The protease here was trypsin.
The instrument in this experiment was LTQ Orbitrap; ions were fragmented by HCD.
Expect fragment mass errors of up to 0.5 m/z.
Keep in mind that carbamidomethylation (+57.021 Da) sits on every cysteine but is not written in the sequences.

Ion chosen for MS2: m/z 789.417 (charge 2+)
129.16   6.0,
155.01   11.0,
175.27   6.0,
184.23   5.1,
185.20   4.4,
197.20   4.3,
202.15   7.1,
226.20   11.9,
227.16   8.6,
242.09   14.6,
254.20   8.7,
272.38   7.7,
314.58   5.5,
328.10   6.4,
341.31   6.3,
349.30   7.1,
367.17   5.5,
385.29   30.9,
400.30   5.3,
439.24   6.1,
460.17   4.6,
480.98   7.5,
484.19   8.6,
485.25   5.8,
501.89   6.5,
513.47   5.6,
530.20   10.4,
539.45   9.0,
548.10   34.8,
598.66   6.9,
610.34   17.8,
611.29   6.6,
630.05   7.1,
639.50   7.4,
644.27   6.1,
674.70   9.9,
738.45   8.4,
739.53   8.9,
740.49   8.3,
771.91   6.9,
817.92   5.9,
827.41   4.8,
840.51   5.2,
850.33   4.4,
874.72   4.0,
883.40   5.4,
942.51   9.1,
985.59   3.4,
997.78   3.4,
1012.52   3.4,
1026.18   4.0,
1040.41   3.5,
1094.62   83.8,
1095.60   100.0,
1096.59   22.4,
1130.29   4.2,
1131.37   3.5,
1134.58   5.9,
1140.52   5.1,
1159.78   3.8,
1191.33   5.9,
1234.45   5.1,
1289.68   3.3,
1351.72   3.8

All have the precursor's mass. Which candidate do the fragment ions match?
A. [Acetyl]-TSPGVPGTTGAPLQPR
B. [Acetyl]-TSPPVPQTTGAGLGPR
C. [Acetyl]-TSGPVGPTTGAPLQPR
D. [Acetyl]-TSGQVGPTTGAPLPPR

A.

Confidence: secure, 99%
Peak assignments:
- y1, 175.27
- y2-H2O, 254.20
- y2, 272.38
- b3, 328.10
- b4-H2O, 367.17
- b4, 385.29
- y3, 400.30
- b5, 484.19
- y4, 513.47
- y11(2+), 548.10
- y5, 610.34
- y5 M+1, 611.29
- y14(2+), 674.70
- y7, 738.45
- b8, 739.53
- b9, 840.51
- y11, 1094.62
- b14-NH3, 1289.68